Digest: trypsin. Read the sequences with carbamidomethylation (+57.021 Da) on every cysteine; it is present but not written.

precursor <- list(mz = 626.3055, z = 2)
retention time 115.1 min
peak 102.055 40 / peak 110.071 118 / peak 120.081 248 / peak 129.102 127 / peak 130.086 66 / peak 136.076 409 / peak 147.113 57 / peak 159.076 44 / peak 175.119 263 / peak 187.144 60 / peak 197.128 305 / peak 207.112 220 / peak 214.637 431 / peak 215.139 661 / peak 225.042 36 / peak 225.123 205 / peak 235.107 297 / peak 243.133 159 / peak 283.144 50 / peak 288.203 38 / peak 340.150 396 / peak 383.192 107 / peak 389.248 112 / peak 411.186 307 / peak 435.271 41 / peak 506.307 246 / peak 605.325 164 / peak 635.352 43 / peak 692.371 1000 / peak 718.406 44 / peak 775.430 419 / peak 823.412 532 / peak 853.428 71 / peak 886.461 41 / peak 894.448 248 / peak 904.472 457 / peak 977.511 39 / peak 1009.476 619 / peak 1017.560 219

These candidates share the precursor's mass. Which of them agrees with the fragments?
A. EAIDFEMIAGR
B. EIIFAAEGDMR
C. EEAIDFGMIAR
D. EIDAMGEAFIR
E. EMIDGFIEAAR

Candidate D, EIDAMGEAFIR.

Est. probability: 99%
Annotation:
175.119	y_1
288.203	y_2
435.271	y_3
506.307	y_4
635.352	y_5
692.371	y_6
823.412	y_7
894.448	y_8
1009.476	y_9
243.133	b_2
225.123	b_2-H2O
340.150	b_3-H2O
411.186	b_4-H2O
102.055	a_1
215.139	a_2
120.081	F immonium
Further peaks fit a co-eluting peptide: YAIEGLTDTLR, 2+, precursor 626.33. Ions: b_2 235.107, y_3 389.248, y_5 605.325, y_6 718.406, y_7 775.430, y_8 904.472, y_9 1017.560